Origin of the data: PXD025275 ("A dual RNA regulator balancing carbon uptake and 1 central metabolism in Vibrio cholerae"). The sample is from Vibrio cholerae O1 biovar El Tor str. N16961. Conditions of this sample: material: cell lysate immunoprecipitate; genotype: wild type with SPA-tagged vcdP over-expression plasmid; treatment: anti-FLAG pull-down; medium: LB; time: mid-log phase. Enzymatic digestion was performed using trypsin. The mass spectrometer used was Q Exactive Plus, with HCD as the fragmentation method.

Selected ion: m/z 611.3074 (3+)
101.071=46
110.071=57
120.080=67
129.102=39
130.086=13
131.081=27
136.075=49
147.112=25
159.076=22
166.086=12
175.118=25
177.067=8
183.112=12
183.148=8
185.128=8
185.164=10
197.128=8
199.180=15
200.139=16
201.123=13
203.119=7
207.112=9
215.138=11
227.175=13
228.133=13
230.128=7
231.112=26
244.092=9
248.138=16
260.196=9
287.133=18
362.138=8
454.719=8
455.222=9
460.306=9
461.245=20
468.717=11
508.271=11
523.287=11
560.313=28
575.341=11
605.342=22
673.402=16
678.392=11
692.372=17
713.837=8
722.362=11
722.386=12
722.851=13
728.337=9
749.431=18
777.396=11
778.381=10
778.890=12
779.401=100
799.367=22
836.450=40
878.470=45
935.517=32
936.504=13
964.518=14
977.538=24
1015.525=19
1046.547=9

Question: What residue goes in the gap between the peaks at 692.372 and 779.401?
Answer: Difference 87.029, in line with serine (S) (residue mass 87.032).

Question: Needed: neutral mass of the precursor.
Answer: M = (m/z − 1.00728) × 3 = 1830.900 Da.

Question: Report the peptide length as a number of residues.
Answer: It has 16 residues.

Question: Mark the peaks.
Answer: [(175.118, "y1"), (605.342, "y5"), (692.372, "y6"), (779.401, "y7"), (878.470, "y8"), (1015.525, "y9"), (508.271, "y9++"), (722.362, "y13++"), (778.890, "y14++"), (713.837, "y13-NH3++"), (728.337, "b6-H2O"), (799.367, "b7-H2O"), (468.717, "b8-H2O++"), (101.071, "a1"), (248.138, "a2"), (200.139, "internal-LN-CO"), (228.133, "internal-LN"), (244.092, "internal-NE"), (110.071, "Imm-H"), (120.080, "Imm-F"), (136.075, "Imm-Y")]

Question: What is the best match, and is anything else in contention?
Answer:
1. QFLNENAHVSSPYGIR, probability 99%